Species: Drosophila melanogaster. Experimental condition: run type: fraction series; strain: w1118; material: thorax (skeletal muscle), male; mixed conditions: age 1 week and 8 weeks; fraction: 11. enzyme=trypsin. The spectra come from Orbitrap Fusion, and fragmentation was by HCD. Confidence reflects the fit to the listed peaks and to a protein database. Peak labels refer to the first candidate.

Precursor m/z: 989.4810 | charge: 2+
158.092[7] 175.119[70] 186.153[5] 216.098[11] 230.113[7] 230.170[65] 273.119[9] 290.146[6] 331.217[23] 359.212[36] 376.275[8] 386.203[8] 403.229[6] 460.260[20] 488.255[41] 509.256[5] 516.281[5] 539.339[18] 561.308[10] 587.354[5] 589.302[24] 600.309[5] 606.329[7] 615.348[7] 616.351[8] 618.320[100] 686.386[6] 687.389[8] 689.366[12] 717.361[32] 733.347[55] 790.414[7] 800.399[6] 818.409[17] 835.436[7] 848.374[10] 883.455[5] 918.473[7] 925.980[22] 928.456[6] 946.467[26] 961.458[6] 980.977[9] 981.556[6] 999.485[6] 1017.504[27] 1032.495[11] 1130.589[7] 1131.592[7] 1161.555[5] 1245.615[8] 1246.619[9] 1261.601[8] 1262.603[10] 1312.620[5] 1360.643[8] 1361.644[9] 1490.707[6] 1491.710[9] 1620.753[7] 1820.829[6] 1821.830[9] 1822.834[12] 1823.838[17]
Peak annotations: 175.119 -> y1+ +R | 290.146 -> y2+ +D | 403.229 -> y3+ +L | 618.320 -> y5+ +SQ | 733.347 -> y6+ +D | 848.374 -> y7+ +D | 961.458 -> y8+ +I | 1032.495 -> y9+ +A | 1261.601 -> y11+ +TQ | 1490.707 -> y13+ +TQ | 359.212 -> b1+ +[TMT6plex]-E | 488.255 -> b2+ +E | 589.302 -> b3+ +T | 717.361 -> b4+ +Q | 818.409 -> b5+ +T | 946.467 -> b6+ +Q | 1017.504 -> b7+ +A | 1130.589 -> b8+ +I | 1245.615 -> b9+ +D | 1360.643 -> b10+ +D | 158.092 -> y1-NH3+ | 273.119 -> y2-NH3+ | 386.203 -> y3-NH3+ | 600.309 -> y5-H2O+ | 800.399 -> b5-H2O+ | 928.456 -> b6-H2O+ | 999.485 -> b7-H2O+ | 331.217 -> a1+ | 460.260 -> a2+ | 561.308 -> a3+ | 689.366 -> a4+ | 790.414 -> a5+ | 918.473 -> a6+ | 980.977 -> precursor-NH3++ | 216.098 -> SQ internal | 230.113 -> TQ internal | 230.170 -> cleaved tag | 1131.592 -> b8+ isotope | 1246.619 -> b9+ isotope | 1262.603 -> y11+ isotope | 1361.644 -> b10+ isotope | 1491.710 -> y13+ isotope
Possible sequences:
1) [TMT6plex]-EETQTQAIDDSQLDR 99%
PTMs: a TMT 6/10/11-plex tag on the N-terminus
Formula: C77[13C]4H133N22[15N]O34
Theoretical neutral mass: 1976.9490 Da
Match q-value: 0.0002
Residues whose order the peaks leave open: S11-Q12